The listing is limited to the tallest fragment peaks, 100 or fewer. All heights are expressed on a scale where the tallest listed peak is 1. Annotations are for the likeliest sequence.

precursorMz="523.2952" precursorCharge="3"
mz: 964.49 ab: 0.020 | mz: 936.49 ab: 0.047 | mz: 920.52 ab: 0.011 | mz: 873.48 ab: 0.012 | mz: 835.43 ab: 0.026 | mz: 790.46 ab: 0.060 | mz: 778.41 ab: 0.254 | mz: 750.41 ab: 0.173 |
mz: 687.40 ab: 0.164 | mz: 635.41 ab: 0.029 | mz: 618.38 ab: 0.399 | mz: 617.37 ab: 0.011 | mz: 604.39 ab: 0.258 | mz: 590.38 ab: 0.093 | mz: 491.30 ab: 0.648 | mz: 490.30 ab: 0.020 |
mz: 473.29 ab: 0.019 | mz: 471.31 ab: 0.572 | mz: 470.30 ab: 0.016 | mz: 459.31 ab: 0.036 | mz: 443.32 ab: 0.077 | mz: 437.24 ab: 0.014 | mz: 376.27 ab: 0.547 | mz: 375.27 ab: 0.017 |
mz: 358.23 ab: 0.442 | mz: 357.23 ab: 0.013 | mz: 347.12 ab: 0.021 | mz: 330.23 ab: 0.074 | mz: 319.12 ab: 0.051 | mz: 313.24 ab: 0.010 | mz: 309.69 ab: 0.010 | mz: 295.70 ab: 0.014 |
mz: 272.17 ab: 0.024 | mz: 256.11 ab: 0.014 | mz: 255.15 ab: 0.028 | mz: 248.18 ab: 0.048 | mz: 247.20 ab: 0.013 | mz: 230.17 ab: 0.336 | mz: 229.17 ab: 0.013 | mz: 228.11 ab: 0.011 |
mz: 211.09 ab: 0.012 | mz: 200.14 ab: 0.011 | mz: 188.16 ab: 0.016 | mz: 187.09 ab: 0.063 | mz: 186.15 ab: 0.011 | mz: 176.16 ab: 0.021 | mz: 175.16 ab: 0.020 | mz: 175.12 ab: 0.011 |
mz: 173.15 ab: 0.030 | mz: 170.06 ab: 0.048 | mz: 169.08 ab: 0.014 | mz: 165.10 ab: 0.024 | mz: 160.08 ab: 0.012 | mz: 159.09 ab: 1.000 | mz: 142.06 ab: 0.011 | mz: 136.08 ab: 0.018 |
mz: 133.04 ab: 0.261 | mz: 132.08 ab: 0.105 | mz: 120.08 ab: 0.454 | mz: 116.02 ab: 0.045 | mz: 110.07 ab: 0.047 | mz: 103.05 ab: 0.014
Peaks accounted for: {"376.27": "y1 +K(tmt)", "491.30": "y2 +D", "604.39": "y3 +I", "790.46": "y4 +W", "358.23": "b1 +(tmt)-Q", "471.31": "b2 +L", "618.38": "b3 +F", "778.41": "b4 +C(cam)", "964.49": "b5 +W", "473.29": "y2-H2O", "330.23": "a1", "443.32": "a2", "590.38": "a3", "750.41": "a4", "936.49": "a5", "319.12": "internal-C(cam)W-CO", "347.12": "internal-C(cam)W", "120.08": "imm(F)", "133.04": "imm(C(cam))", "159.09": "imm(W)", "230.17": "whole tag"}
Proposed peptides: {"(tmt)-QLFC(cam)WIDK(tmt)": "low", "(tmt)-QLFC(cam)WLDK(tmt)": "very low"}
Precursor neutral mass: 1566.864 Da

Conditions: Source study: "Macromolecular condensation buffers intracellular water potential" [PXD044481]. Sample from Mus musculus. Sample conditions: material: primary lung fibroblasts; tmt channels: control, hypoosmotic, hyperosmotic, low temperature, high temperature (duplicates) mixed in one run. Enzyme used for proteolysis: trypsin. Setup: Q Exactive, HCD.